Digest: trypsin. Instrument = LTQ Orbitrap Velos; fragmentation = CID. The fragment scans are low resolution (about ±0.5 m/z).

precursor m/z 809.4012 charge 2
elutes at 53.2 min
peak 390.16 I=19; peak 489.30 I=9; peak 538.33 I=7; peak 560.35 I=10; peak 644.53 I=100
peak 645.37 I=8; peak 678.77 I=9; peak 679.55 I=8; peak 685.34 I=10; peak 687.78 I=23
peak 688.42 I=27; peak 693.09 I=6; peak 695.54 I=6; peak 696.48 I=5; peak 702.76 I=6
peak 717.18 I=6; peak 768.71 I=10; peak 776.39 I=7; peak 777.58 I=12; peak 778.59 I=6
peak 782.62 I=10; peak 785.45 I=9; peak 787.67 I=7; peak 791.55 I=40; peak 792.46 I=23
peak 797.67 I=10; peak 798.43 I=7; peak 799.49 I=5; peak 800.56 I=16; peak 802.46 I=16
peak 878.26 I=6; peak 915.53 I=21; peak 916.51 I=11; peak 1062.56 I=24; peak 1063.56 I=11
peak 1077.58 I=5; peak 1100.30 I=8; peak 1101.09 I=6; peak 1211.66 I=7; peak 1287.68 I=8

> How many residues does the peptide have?
The peptide is 16 residues long.

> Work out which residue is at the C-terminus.
Arginine, written R.

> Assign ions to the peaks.
390.16 is y4; 489.30 is y5; 560.35 is y6; 688.42 is y7; 802.46 is y8; 915.53 is y9; 1062.56 is y10; 1287.68 is y13; 644.53 is y13++; 687.78 is y14++; 785.45 is y8-NH3; 538.33 is b6-H2O; 685.34 is b7-H2O; 1211.66 is b12-NH3; 800.56 is precursor-H2O++; 916.51 is y9 isotope; 1063.56 is y10 isotope

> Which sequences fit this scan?
ENSPGAFLNQAVAGSR [99%]

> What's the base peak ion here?
At m/z 644.53 the ion is y13++, which denotes the last 13 residues (PGAFLNQAVAGSR), charge 2+.